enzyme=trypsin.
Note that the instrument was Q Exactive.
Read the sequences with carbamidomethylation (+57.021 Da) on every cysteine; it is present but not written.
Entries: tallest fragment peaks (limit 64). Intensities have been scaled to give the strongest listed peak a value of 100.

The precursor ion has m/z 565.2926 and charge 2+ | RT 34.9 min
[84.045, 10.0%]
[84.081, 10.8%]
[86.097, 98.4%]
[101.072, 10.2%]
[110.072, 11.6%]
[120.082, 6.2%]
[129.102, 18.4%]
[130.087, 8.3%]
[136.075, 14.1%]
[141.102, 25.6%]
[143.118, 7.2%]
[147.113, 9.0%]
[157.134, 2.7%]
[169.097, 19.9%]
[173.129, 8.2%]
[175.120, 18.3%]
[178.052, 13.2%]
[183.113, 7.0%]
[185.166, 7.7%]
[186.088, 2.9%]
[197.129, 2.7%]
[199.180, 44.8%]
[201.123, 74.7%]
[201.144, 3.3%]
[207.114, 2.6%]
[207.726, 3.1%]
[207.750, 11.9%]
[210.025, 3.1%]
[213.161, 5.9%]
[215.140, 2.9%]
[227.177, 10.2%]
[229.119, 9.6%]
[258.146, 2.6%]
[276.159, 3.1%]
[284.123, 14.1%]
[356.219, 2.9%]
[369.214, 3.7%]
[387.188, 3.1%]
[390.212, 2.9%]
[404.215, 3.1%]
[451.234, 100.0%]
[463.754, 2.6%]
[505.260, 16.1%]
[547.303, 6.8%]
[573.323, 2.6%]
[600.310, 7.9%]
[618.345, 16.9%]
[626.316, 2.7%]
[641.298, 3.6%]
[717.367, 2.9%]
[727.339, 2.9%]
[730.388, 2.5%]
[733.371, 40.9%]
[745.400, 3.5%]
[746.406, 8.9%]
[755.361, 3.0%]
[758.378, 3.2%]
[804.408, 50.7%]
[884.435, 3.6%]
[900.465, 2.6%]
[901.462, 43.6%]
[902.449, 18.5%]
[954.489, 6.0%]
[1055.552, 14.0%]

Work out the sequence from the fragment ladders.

With a charge of 2+, the precursor at m/z 565.2926 amounts to 1128.571 Da as a neutral molecule.

With water plus a proton (19.018) as the starting point, the y ladder from the C-terminus reads:
y1 147.113: +128.095 = K
y2 276.159: +129.046 = E
y3 404.215: +128.056 = Q
y4 505.260: +101.045 = T
y5 618.345: +113.085 = L/I
y6 733.371: +115.026 = D
y7 804.408: +71.037 = A
y8 901.462: +97.054 = P
Difference between MH+ and the last y ion: 228.12 = a gap that may be D + L/I, or E + V (this step gives no order)

Combined: <228.12>PADLTQEK. These steps give only the mass of each gap. I and L are not distinguished.

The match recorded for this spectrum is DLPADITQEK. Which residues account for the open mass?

DL accounts for the 228.12 gap (calc. 228.111).
The whole peptide comes to 1128.566 Da, against 1128.571 measured.

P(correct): 0.99
Matched peaks:
147.113 → y_1
276.159 → y_2
404.215 → y_3
505.260 → y_4
618.345 → y_5
733.371 → y_6
804.408 → y_7
901.462 → y_8
451.234 → y_8++
229.119 → b_2
129.102 → y_1-H2O
130.087 → y_1-NH3
258.146 → y_2-H2O
387.188 → y_3-NH3
884.435 → y_8-NH3
201.123 → a_2
141.102 → PA-CO internal
169.097 → PA internal
197.129 → IT-H2O internal
215.140 → IT internal
284.123 → PAD internal
626.316 → PADITQ internal
84.045 → immonium E-H2O
84.081 → immonium K-NH3
86.097 → immonium L/I
101.072 → immonium Q